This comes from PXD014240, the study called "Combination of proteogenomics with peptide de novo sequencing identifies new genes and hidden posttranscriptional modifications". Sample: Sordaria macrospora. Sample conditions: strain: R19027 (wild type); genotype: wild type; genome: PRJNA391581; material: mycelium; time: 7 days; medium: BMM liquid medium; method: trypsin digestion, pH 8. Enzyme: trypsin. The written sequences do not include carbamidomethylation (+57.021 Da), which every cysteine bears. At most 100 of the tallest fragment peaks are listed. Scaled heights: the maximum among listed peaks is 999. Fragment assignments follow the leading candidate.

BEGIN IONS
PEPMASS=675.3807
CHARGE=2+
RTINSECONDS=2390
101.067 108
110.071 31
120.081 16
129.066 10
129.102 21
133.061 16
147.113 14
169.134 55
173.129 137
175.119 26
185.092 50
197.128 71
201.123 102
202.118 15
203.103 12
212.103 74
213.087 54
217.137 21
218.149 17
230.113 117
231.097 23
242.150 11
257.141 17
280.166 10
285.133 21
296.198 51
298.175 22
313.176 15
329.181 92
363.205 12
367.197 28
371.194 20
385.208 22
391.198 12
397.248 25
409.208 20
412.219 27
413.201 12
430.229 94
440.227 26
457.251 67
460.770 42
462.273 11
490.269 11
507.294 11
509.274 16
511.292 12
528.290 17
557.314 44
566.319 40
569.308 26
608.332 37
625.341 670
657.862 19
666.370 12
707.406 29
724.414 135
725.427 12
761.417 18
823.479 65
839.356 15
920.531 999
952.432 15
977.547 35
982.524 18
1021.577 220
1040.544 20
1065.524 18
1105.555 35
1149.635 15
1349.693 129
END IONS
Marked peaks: [(175.119, "y1 +R"), (457.251, "y4 +PGQ"), (528.290, "y5 +A"), (625.341, "y6 +P"), (313.176, "y6^2"), (724.414, "y7 +V"), (823.479, "y8 +V"), (920.531, "y9 +P"), (460.770, "y9^2"), (1021.577, "y10 +T"), (511.292, "y10^2"), (1149.635, "y11 +Q"), (201.123, "b2 +SL"), (329.181, "b3 +Q"), (430.229, "b4 +T"), (440.227, "y4-NH3"), (566.319, "y11-H2O^2"), (412.219, "b4-H2O"), (413.201, "b4-NH3"), (509.274, "b5-H2O"), (707.406, "b7-H2O"), (173.129, "a2"), (666.370, "parent-H2O^2"), (169.134, "int(PV-CO)"), (197.128, "int(PV)"), (202.118, "int(QT-CO)"), (212.103, "int(QT-H2O)"), (230.113, "int(QT)"), (242.150, "int(LQ)"), (280.166, "int(TPV-H2O)"), (296.198, "int(PVV)"), (298.175, "int(TPV)")]
Hits:
1. SLQTPVVPAPGQR [99%]
Modified residues: none | Precursor error: +0.4 ppm | Cleavages seen: 9 of 12 | Protein match: K Homology domain-containing protein (SMACR_06322, A0A8S9A2Y0) | Taxon: Sordaria macrospora | Precursor neutral mass: 1348.747 Da